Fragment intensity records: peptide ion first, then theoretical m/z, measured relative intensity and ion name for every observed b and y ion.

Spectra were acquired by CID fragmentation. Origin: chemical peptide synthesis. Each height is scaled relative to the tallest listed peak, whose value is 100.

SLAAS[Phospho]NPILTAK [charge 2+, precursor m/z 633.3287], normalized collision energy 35
[201.123,16%] "b2"
[218.150,23%] "y2"
[272.160,18%] "b3"
[319.198,50%] "y3"
[343.198,8%] "b4"
[432.282,28%] "y4"
[462.234,2%] "y8^2"
[497.752,3%] "y9^2"
[510.196,6%] "b5"
[533.271,100%] "y10^2"
[545.366,4%] "y5"
[589.813,5%] "y11^2"
[624.239,72%] "b6"
[642.419,31%] "y6"
[721.292,1%] "b7"
[756.461,12%] "y7"
[834.376,5%] "b8"
[923.460,22%] "y8"
[947.460,8%] "b9"
[994.497,22%] "y9"
[1048.507,9%] "b10"
[1065.534,20%] "y10"
[1119.545,4%] "b11"

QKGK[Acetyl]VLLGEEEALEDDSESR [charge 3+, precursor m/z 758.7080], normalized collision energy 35
[262.151,6%] "y2"
[391.194,6%] "y3"
[405.266,1%] "b7^2"
[419.165,1%] "y7^2"
[475.707,3%] "y8^2"
[478.226,11%] "y4"
[484.288,2%] "b4"
[498.298,3%] "b9^2"
[511.225,2%] "y9^2"
[562.819,5%] "b10^2"
[575.747,3%] "y10^2"
[583.356,7%] "b5"
[593.253,18%] "y5"
[627.340,22%] "b11^2"
[640.268,7%] "y11^2"
[662.859,45%] "b12^2"
[696.440,12%] "b6"
[704.789,2%] "y12^2"
[708.279,65%] "y6"
[719.401,42%] "b13^2"
[733.300,8%] "y13^2"
[783.922,19%] "b14^2"
[789.842,7%] "y14^2"
[809.524,9%] "b7"
[837.322,100%] "y7"
[841.436,20%] "b15^2"
[846.384,10%] "y15^2"
[866.546,4%] "b8"
[895.918,2%] "y16^2"
[898.949,14%] "b16^2"
[942.465,10%] "b17^2"
[950.406,49%] "y8"
[995.588,5%] "b9"
[1006.987,13%] "b18^2"
[1009.482,3%] "y18^2"
[1021.443,26%] "y9"
[1050.503,7%] "b19^2"
[1073.529,2%] "y19^2"
[1124.631,3%] "b10"
[1150.486,8%] "y10"
[1253.674,2%] "b11"
[1279.528,3%] "y11"
[1324.711,2%] "b12"
[1465.593,4%] "y13"

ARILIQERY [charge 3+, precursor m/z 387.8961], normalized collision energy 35
[182.081,33%] "y1"
[227.660,9%] "b4^2"
[228.146,2%] "b2"
[234.116,2%] "y3^2"
[284.202,77%] "b5^2"
[298.145,62%] "y4^2"
[338.182,5%] "y2"
[341.230,7%] "b3"
[348.232,83%] "b6^2"
[354.687,15%] "y5^2"
[411.229,1%] "y6^2"
[412.753,4%] "b7^2"
[454.314,79%] "b4"
[467.225,74%] "y3"
[467.771,16%] "y7^2"
[490.804,8%] "b8^2"
[567.398,48%] "b5"
[595.283,100%] "y4"
[695.456,1%] "b6"
[708.367,3%] "y5"

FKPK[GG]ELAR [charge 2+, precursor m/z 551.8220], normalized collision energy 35
[175.119,1%] "y1"
[246.156,1%] "y2"
[276.171,17%] "b2"
[359.240,3%] "y3"
[414.240,100%] "y6^2"
[478.288,7%] "y7^2"
[488.283,3%] "y4"
[615.361,1%] "b4"
[730.421,2%] "y5"
[744.404,2%] "b5"
[827.473,95%] "y6"
[857.488,1%] "b6"
[928.525,2%] "b7"

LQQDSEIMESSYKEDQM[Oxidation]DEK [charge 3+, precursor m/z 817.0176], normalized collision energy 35
[242.150,3%] "b2"
[666.276,2%] "y5"
[688.288,5%] "y11^2"
[701.310,1%] "b6"
[752.809,3%] "y12^2"
[781.303,2%] "y6"
[874.871,6%] "y14^2"
[939.393,4%] "y15^2"
[982.909,13%] "y16^2"
[1040.422,27%] "y17^2"
[1087.449,4%] "b18^2"
[1104.451,100%] "y18^2"
[1151.970,1%] "b19^2"
[1161.509,2%] "b10"

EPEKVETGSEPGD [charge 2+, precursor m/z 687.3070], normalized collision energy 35
[288.119,100%] "y3"
[417.162,20%] "y4"
[504.194,4%] "y5"
[561.215,19%] "y6"
[574.259,6%] "y11^2"
[583.309,6%] "b5"
[620.788,4%] "b12^2"
[622.786,6%] "y12^2"
[662.263,39%] "y7"
[712.351,4%] "b6"
[791.305,19%] "y8"
[813.399,3%] "b7"
[890.374,9%] "y9"
[957.452,4%] "b9"
[1018.469,6%] "y10"
[1086.495,36%] "b10"

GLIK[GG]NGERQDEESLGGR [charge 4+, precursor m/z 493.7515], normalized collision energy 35
[171.113,4%] "b2"
[175.119,3%] "y1"
[201.627,7%] "y4^2"
[232.140,4%] "y2"
[245.143,7%] "y5^2"
[263.671,3%] "b4^2"
[284.197,3%] "b3"
[289.162,100%] "y3"
[309.664,2%] "y6^2"
[370.872,1%] "b9^3"
[374.185,1%] "y7^2"
[402.246,18%] "y4"
[409.214,2%] "b10^3"
[413.725,1%] "b7^2"
[444.876,1%] "y12^3"
[452.229,15%] "b11^3"
[482.890,3%] "y13^3"
[489.278,6%] "y5"
[524.253,31%] "b13^3"
[526.335,3%] "b4"
[555.804,59%] "b9^2"
[561.948,42%] "b14^3"
[563.603,5%] "y14^3"
[580.955,12%] "b15^3"
[599.962,2%] "b16^3"
[601.298,34%] "y15^3"
[613.318,9%] "b10^2"
[618.321,6%] "y6"
[638.300,1%] "y11^2"
[638.992,2%] "y16^3"
[640.378,2%] "b5"
[666.811,1%] "y12^2"
[677.839,25%] "b11^2"
[723.832,2%] "y13^2"
[742.360,24%] "b12^2"
[785.876,43%] "b13^2"
[842.418,1%] "b14^2"

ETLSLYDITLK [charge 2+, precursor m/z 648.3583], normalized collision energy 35
[260.197,2%] "y2"
[344.182,1%] "b3"
[361.245,8%] "y3"
[431.214,4%] "b4"
[474.329,4%] "y4"
[476.771,2%] "y8^2"
[533.313,15%] "y9^2"
[544.298,10%] "b5"
[583.837,8%] "y10^2"
[589.356,19%] "y5"
[707.361,3%] "b6"
[752.419,100%] "y6"
[822.388,3%] "b7"
[865.503,14%] "y7"
[935.472,8%] "b8"
[952.535,15%] "y8"
[1065.619,5%] "y9"
[1149.604,3%] "b10"

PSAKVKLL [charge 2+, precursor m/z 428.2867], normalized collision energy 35
[132.102,3%] "y1"
[185.092,13%] "b2"
[242.150,1%] "b5^2"
[245.186,18%] "y2"
[256.129,5%] "b3"
[306.197,12%] "b6^2"
[336.244,4%] "y6^2"
[362.739,100%] "b7^2"
[373.281,9%] "y3"
[379.760,22%] "y7^2"
[384.224,23%] "b4"
[472.349,10%] "y4"
[483.293,12%] "b5"
[600.444,10%] "y5"
[611.388,18%] "b6"
[671.481,30%] "y6"
[724.472,11%] "b7"
[758.513,26%] "y7"

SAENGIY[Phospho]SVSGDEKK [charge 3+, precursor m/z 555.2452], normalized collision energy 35
[159.076,3%] "b2"
[260.142,1%] "y4^2"
[275.208,5%] "y2"
[288.119,7%] "b3"
[332.169,4%] "y6^2"
[381.703,1%] "y7^2"
[402.162,4%] "b4"
[404.250,3%] "y3"
[425.219,4%] "y8^2"
[459.183,2%] "b5"
[519.277,5%] "y4"
[546.734,26%] "y9^2"
[572.267,2%] "b6"
[576.299,3%] "y5"
[603.276,7%] "y10^2"
[631.787,45%] "y11^2"
[663.331,11%] "y6"
[688.808,74%] "y12^2"
[753.330,100%] "y13^2"
[759.311,2%] "b14^2"
[762.399,1%] "y7"
[788.848,6%] "y14^2"
[815.297,1%] "b7"
[849.431,3%] "y8"
[902.329,1%] "b8"
[1001.398,1%] "b9"
[1092.461,2%] "y9"

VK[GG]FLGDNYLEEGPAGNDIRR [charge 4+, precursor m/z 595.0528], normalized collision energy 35
[300.167,1%] "y8^3"
[342.214,2%] "b2"
[365.701,3%] "y6^2"
[405.202,2%] "y11^3"
[442.897,18%] "y12^3"
[444.304,4%] "y3"
[449.746,17%] "y8^2"
[478.257,38%] "y9^2"
[489.282,1%] "b3"
[497.251,6%] "y13^3"
[526.264,20%] "b8^2"
[535.266,3%] "y14^3"
[542.778,47%] "y10^2"
[582.806,14%] "b9^2"
[602.366,2%] "b4"
[607.300,100%] "y11^2"
[630.310,2%] "y17^3"
[647.327,7%] "b10^2"
[659.388,1%] "b5"
[663.842,57%] "y12^2"
[673.374,1%] "y5"
[679.333,3%] "y18^3"
[711.849,8%] "b11^2"
[740.359,6%] "b12^2"
[745.373,8%] "y13^2"
[774.414,3%] "b6"
[802.395,1%] "y14^2"
[888.457,6%] "b7"
[1051.521,7%] "b8"

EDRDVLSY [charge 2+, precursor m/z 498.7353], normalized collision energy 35
[182.081,100%] "y1"
[269.113,84%] "y2"
[376.701,3%] "y6^2"
[408.198,20%] "b7^2"
[481.266,60%] "y4"
[728.357,59%] "b6"
[815.389,87%] "b7"
[867.421,1%] "y7"